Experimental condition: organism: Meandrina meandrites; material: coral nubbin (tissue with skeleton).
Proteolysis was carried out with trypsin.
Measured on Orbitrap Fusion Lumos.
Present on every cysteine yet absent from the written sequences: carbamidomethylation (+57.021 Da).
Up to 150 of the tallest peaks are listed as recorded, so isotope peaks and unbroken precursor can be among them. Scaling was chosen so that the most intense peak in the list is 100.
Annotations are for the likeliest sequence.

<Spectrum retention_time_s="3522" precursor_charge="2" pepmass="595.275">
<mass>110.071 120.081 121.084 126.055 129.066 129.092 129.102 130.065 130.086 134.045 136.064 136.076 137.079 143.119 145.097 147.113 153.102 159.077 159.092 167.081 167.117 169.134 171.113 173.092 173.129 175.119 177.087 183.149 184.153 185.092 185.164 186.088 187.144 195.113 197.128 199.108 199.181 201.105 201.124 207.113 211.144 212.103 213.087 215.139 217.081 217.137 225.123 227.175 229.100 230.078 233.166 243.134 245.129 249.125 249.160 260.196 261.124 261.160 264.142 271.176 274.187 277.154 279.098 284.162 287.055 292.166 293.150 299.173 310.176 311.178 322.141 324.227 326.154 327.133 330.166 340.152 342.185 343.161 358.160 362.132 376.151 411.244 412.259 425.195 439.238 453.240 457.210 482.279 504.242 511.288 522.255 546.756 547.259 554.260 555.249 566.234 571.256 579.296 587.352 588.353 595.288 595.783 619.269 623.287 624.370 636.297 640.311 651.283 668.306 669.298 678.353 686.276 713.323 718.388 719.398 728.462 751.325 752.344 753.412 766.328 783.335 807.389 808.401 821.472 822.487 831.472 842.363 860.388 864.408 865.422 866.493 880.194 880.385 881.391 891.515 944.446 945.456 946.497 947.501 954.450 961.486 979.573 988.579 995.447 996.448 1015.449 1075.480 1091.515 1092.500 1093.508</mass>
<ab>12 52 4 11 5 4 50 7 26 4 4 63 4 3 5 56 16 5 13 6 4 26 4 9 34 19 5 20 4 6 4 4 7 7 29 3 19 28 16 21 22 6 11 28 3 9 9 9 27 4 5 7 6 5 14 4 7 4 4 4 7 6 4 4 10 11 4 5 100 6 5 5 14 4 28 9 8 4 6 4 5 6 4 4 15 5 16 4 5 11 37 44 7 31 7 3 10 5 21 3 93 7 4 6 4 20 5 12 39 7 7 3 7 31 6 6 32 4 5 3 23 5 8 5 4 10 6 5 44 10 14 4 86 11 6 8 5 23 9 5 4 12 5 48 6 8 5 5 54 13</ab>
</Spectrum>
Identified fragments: y1 147.113, y2 310.176, y4 522.255, y5 636.297, y6 751.325, y7 864.408, y8 995.447, y9 1092.500, y9(2+) 546.756, b2 195.113, b3 326.154, b4 439.238, b5 554.260, b6 668.306, b8 880.385, y1-H2O 129.102, y1-NH3 130.086, y2-H2O 292.166, y2-NH3 293.150, y4-H2O 504.242, y5-NH3 619.269, y9-NH3 1075.480, b6-NH3 651.283, a2 167.117, a4 411.244, a6 640.311, PD-CO internal 185.092, PM-CO internal 201.105, NP internal 212.103, PD internal 213.087, PM internal 229.100, DN internal 230.078, DY internal 279.098, PMI internal 342.185, IDN internal 343.161, PDY internal 376.151, PMID internal 457.210, PMIDN internal 571.256, Y immonium 136.076, Y immonium 13C 137.079, y2 13C 311.178, y9(2+) 13C 547.259, b8 13C 881.391, y8 13C 996.448, y9 13C 1093.508
Sequences that fit: {"PPMIDNPDYK": 0.90}
PTMs: none
Chemical formula: C53H80N12O17S
Calculated monoisotopic mass: 1188.5485 Da
Explained intensity: 49%
Bond coverage: 8 of 9
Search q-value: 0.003
Observed mass: 1188.535 Da
Residues the ladder does not order: P7-D8